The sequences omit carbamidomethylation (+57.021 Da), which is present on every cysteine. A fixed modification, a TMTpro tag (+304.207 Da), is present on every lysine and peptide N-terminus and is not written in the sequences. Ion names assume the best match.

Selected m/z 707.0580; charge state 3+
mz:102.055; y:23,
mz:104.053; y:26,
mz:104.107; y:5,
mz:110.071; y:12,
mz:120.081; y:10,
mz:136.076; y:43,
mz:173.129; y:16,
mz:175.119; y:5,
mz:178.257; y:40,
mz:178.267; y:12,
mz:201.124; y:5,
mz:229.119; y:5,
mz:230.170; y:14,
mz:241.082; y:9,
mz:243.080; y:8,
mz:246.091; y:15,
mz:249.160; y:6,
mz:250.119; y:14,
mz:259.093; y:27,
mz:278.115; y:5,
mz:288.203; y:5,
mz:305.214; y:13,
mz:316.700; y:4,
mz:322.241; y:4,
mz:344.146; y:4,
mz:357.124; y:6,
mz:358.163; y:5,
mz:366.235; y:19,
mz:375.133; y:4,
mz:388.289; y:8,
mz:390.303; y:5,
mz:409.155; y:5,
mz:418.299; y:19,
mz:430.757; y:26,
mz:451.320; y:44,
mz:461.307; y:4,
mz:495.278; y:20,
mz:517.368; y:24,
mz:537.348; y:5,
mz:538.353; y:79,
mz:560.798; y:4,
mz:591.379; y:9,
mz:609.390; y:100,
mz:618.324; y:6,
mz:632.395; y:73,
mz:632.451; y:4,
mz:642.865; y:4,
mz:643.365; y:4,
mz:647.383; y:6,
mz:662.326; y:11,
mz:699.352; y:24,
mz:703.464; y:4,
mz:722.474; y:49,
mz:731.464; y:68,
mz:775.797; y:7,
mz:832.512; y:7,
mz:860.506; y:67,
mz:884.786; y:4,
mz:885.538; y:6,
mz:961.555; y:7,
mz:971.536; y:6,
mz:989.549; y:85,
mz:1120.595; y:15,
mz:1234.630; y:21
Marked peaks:
| m/z | ion |
|---|---|
| 451.320 | y(1) |
| 538.353 | y(2) |
| 609.390 | y(3) |
| 722.474 | y(4) |
| 885.538 | y(5) |
| 418.299 | b(1) |
| 517.368 | b(2) |
| 632.395 | b(3) |
| 731.464 | b(4) |
| 860.506 | b(5) |
| 989.549 | b(6) |
| 1120.595 | b(7) |
| 1234.630 | b(8) |
| 591.379 | y(3)-H2O |
| 971.536 | b(6)-H2O |
| 390.303 | a(1) |
| 703.464 | a(4) |
| 832.512 | a(5) |
| 961.555 | a(6) |
| 201.124 | internal-VE-CO |
| 229.119 | internal-VE |
| 241.082 | internal-EE-H2O |
| 246.091 | internal-MN |
| 250.119 | internal-NY-CO |
| 259.093 | internal-EE |
| 278.115 | internal-NY |
| 344.146 | internal-DVE |
| 357.124 | internal-EMN-H2O |
| 358.163 | internal-VEE |
| 375.133 | internal-EMN |
| 409.155 | internal-MNY |
| 102.055 | imm. E |
| 104.053 | imm. M |
| 136.076 | imm. Y |
| 305.214 | tag ion |
Peptide candidates:
- LVDVEEMNYLASK (near certain, 99%)
PTMs: only the fixed ones
Chemical formula: C82[13C]14H157N17[15N]4O29S
Theoretical neutral mass: 2118.1528 Da
Mass error: -0.3 ppm
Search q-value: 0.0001
Protein: Long-chain-fatty-acid--CoA ligase 1 (Acsl1, P41216)
Protein's organism: Mus musculus
Stretches of unproven order: none

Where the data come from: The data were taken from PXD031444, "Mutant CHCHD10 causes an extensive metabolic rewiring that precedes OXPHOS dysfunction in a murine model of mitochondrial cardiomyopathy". The sample under study is from Mus musculus. Experimental condition: material: heart. Proteins were cut into peptides with trypsin. Tandem mass spectra were obtained on Orbitrap Fusion Lumos by means of HCD fragmentation.